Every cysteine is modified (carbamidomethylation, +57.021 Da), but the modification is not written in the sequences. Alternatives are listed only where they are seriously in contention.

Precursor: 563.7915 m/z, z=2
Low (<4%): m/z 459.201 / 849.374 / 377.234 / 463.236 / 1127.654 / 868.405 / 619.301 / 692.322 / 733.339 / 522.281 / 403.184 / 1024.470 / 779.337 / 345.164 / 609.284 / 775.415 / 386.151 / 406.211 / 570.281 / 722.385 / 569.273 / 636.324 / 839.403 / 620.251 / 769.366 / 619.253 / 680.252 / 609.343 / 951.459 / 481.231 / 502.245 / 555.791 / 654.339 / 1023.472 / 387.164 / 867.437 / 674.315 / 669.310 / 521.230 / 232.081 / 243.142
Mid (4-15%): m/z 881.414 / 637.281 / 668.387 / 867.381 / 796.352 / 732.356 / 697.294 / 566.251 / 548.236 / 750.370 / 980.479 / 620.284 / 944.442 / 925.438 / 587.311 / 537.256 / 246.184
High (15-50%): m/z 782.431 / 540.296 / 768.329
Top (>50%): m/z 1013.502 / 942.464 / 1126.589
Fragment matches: 246.184 y2 +VK, 540.296 y4 +YM, 668.387 y5 +K, 782.431 y6 +N, 942.464 y7 +C, 1013.502 y8 +A, 345.164 b3 +IAC, 750.370 b6 +NKY, 881.414 b7 +M, 980.479 b8 +V, 522.281 y4-H2O, 925.438 y7-NH3, 570.281 b5-NH3, 732.356 b6-H2O, 733.339 b6-NH3, 1126.589 prec, 406.211 int(NKY), 537.256 int(NKYM)
Potential peptides: {"IACNKYMVK": "firm, 99%"}
Molecular formula: C49H83N13O13S2 | Precursor mass error: +0.9 ppm | Precursor neutral mass: 1125.568 Da

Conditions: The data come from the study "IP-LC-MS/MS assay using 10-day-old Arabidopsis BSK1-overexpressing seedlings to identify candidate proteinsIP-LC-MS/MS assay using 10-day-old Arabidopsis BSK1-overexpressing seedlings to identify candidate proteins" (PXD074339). Organism(s): Arabidopsis thaliana. Experimental condition: material: seedlings; time: 10 days; extract: anti-GFP immunoprecipitation. The sample was digested using trypsin. Peptides were fragmented with CID and the spectra were recorded on timsTOF Pro.